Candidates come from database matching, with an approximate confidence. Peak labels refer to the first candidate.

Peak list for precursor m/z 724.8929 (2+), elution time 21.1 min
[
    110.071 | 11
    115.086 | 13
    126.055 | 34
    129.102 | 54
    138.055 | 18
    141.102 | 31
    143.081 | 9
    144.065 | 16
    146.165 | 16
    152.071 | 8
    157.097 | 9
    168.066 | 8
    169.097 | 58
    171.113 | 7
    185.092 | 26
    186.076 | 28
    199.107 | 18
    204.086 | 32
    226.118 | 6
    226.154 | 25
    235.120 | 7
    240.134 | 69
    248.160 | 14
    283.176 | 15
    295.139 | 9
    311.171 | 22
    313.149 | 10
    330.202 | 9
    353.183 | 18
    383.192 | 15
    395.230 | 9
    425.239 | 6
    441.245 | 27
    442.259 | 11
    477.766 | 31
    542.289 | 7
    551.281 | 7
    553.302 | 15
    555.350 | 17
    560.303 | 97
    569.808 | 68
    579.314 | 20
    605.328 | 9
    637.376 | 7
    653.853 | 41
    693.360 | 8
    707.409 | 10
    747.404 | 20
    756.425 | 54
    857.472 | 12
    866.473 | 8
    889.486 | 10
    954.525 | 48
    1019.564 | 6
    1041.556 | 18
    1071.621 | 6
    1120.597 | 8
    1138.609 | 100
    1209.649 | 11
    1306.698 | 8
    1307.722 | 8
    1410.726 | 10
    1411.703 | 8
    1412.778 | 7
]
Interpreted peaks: y2 (248.160), y5 (560.303), y7 (756.425), y8 (857.472), y9 (954.525), y9++ (477.766), y10 (1041.556), y11 (1138.609), y11++ (569.808), y12 (1209.649), y12++ (605.328), y13 (1306.698), y13++ (653.853), b2 (143.081), b3 (240.134), b4 (311.171), b8 (693.360), b10 (889.486), y5-H2O (542.289), y11-H2O (1120.597), a2 (115.086), a4 (283.176), internal-AP-CO (141.102), internal-PS-CO (157.097), internal-AP (169.097), internal-PT-CO (171.113), internal-PS (185.092), internal-PT (199.107), internal-PSQ-H2O (295.139), internal-PSQ (313.149), internal-PAPS (353.183), internal-PSPT (383.192), internal-PTPV (395.230), internal-PSQK (441.245), internal-PAPSPT (551.281), internal-PSPTPV (579.314)
Top candidate: AAPAPSPTPVPSQKT
Confidence: high
Alternatives: none
Formula: C64H105N17O21; Calculated monoisotopic mass: 1447.7671 Da; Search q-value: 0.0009; From protein: Dihydrolipoamide acetyltransferase component of pyruvate dehydrogenase complex (LOC103512808, A0A3Q0J0I9); Species: Diaphorina citri; Precursor neutral mass: 1447.771 Da

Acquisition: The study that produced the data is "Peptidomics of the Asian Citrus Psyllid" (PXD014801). The sample material stems from Diaphorina citri. Digestion enzyme: none used. Recorded on Orbitrap Fusion Lumos.